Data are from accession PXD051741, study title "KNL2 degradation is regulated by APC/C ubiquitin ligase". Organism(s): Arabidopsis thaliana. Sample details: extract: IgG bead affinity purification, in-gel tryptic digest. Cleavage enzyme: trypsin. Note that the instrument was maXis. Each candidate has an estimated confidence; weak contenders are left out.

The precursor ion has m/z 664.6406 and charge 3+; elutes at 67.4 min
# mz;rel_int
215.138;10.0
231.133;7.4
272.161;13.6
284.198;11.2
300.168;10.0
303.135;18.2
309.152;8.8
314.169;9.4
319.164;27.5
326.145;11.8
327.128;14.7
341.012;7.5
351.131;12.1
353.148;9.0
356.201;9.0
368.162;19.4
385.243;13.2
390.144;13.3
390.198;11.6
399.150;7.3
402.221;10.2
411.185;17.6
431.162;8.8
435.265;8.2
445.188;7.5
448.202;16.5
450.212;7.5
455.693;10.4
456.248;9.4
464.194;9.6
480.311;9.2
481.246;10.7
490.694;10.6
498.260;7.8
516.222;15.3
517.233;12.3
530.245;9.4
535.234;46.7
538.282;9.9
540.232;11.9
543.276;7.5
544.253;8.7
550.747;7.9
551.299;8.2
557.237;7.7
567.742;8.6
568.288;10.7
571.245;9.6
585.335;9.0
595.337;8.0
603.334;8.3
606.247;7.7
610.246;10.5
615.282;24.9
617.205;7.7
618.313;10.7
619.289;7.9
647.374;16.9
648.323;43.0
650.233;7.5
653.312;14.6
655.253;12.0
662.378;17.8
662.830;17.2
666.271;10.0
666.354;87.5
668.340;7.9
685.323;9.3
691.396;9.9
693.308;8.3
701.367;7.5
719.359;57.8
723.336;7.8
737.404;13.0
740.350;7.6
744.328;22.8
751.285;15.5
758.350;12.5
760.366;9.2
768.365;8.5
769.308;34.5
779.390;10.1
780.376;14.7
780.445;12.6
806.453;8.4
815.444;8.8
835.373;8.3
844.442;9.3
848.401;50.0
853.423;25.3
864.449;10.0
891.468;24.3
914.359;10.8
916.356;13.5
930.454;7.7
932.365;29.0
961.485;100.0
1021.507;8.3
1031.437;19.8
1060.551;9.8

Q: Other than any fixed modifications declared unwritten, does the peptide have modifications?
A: Yes, the peptide has deamidation on N16.

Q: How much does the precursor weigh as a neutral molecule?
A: First m/z − 1.00728, then × 3: 1990.900 Da.

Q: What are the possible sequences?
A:
* MSAMAYNYVLEALSEN(deam)GK	95%

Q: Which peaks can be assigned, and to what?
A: 319.164 -> y3; 448.202 -> y4; 535.234 -> y5; 648.323 -> y6; 719.359 -> y7; 848.401 -> y8; 961.485 -> y9; 481.246 -> y9^2+; 1060.551 -> y10; 655.253 -> b6; 769.308 -> b7; 932.365 -> b8; 1031.437 -> b9; 517.233 -> y5-H2O; 751.285 -> b7-H2O; 914.359 -> b8-H2O; 272.161 -> int. ALS; 314.169 -> int. LEA

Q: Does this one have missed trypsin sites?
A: Missed cleavages: none.

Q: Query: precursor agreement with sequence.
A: The mass error is -0.8 ppm, as the calculated m/z is 664.6411.